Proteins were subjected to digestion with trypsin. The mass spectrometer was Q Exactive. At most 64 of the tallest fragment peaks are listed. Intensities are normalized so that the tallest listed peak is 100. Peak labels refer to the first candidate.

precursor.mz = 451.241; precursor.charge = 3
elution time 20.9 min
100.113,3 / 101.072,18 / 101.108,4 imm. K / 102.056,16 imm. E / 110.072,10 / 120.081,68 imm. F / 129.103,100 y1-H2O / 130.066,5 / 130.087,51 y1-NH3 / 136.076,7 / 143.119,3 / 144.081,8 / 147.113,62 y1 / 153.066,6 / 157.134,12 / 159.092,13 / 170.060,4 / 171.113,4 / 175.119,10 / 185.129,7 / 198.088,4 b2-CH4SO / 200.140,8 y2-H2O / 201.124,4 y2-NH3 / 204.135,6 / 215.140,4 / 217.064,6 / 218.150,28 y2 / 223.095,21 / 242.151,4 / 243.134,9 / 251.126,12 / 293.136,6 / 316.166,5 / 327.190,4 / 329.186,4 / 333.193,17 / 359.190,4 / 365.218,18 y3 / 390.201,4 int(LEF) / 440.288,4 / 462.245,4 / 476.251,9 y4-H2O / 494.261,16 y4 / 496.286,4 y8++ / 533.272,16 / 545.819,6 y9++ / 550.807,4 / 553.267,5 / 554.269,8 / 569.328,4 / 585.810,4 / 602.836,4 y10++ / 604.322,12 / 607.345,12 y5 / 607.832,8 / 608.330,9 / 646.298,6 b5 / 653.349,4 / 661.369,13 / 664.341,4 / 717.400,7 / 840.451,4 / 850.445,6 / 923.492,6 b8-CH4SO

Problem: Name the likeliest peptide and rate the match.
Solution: M(ox)NVREVLEFAK
Confidence in the match: very high